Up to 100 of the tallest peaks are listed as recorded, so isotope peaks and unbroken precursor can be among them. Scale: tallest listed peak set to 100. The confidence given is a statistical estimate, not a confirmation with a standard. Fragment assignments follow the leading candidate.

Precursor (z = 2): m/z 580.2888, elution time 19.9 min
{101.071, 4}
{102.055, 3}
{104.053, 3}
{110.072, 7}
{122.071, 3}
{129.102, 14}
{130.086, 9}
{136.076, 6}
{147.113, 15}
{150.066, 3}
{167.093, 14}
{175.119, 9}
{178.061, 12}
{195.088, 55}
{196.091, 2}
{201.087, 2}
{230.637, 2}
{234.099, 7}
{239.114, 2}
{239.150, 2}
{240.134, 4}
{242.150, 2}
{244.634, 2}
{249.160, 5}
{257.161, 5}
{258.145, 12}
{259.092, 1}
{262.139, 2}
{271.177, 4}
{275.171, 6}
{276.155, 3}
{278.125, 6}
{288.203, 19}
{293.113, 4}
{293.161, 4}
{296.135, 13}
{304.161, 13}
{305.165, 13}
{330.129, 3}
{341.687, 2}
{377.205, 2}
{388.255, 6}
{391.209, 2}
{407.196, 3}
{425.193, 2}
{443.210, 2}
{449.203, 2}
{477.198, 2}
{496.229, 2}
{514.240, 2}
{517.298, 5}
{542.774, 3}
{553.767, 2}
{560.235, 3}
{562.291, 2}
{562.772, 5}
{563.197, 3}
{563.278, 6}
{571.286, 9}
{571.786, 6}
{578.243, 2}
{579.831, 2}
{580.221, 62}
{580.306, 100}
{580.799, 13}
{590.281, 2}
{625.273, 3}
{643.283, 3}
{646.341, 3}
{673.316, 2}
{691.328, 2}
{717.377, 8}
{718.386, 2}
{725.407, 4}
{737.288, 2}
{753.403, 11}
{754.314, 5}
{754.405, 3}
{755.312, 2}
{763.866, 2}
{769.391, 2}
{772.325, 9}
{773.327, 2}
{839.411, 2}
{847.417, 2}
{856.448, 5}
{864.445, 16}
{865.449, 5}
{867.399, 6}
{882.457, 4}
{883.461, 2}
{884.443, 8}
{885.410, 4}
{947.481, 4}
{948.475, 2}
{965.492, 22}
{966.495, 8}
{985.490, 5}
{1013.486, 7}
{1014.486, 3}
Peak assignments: y1 147.113, y2 275.171, y3 388.255, y4 517.298, y5 646.341, y6 717.377, y7 864.445, y8 965.492, b2 195.088, b3 296.135, b5 514.240, b6 643.283, b7 772.325, b8 885.410, y1-H2O 129.102, y1-NH3 130.086, y2-H2O 257.161, y2-NH3 258.145, y7-NH3 847.417, y8-H2O 947.481, y9-H2O 2+ 542.774, b3-H2O 278.125, b4-H2O 425.193, b5-H2O 496.229, b6-H2O 625.273, b7-H2O 754.314, b8-H2O 867.399, a2 167.093, precursor-H2O 2+ 571.286, int(AE) 201.087, int(HT) 239.114, int(LQ) 242.150, int(EE) 259.092, int(AEE) 330.129, int(TFAE) 449.203, int(FAEE) 477.198, immonium Q 101.071, immonium E 102.055, immonium H 110.072, b2 13C 196.091, precursor-H2O 2+ 13C 571.786, y6 13C 718.386, b7-H2O 13C 755.312, b7 13C 773.327, y7 13C 865.449, y8 13C 966.495
Top candidate: GHTFAEELQK
Chance of being right: 99%
Mass error: -3.4 ppm
Share of listed intensity explained: 44%
Bonds covered: 8 of 9
Source protein: Corrinoid adenosyltransferase MMAB (MMAB, Q96EY8)
Residues: 107-116
Protein's organism: Homo sapiens
Observed mass: 1158.563 Da
Order taken from the database: G1-H2
Further peaks fit a co-eluting peptide: RFSPPPAMEK (2+), giving y2 276.155, b3 391.209, y3 407.196, b7 753.403, y7 769.391, b8 884.443, b9 1013.486

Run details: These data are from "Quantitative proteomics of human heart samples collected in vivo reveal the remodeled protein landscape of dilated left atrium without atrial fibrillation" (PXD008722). In terms of species, the sample is from Homo sapiens. Conditions of this sample: material: right atrium biopsy; clinical group: mitral valve regurgitation; fraction: 7. Proteolysis: trypsin. Fragmentation was carried out by HCD, with Q Exactive as the instrument.